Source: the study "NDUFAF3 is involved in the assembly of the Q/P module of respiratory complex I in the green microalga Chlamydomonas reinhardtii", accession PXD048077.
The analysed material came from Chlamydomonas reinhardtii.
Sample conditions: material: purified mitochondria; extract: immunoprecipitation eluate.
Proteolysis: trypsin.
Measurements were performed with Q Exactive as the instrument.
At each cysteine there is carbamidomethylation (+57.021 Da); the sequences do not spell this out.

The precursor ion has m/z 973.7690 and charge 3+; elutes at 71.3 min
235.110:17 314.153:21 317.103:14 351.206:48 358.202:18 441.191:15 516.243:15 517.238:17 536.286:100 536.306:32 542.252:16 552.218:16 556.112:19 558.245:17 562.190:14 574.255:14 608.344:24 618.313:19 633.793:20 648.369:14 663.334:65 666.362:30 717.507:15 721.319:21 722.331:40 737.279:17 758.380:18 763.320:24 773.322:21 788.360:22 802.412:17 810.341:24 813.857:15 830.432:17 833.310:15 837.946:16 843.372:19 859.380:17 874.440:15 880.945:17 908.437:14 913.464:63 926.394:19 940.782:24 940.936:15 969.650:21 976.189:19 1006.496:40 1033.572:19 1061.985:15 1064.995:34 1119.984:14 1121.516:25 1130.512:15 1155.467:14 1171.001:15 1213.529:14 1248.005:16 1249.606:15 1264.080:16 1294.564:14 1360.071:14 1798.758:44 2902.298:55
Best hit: EGLGSESMYSGPVFDELDDNLQGQFGK
Conf.: 0.90
Error: -2.2 ppm
Share of listed intensity explained: 24%
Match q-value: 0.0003
From protein: Mitochondrial glycoprotein (CHLRE_10g447100v5, A0A2K3DAY3)
Protein positions: 186-212
Protein's organism: Chlamydomonas reinhardtii
Residues the ladder does not order: E1-S7, Y9-V13, F14-L17, D19-Q22, G23-Q24, F25-K27
Peak assignments: 351.206 -> y3 | 536.286 -> y5 | 1006.496 -> y9 | 1121.516 -> y10 | 1064.995 -> y19^2 | 1130.512 -> y20^2 | 1294.564 -> b13 | 1798.758 -> b17 | 874.440 -> y8-NH3 | 773.322 -> b8-H2O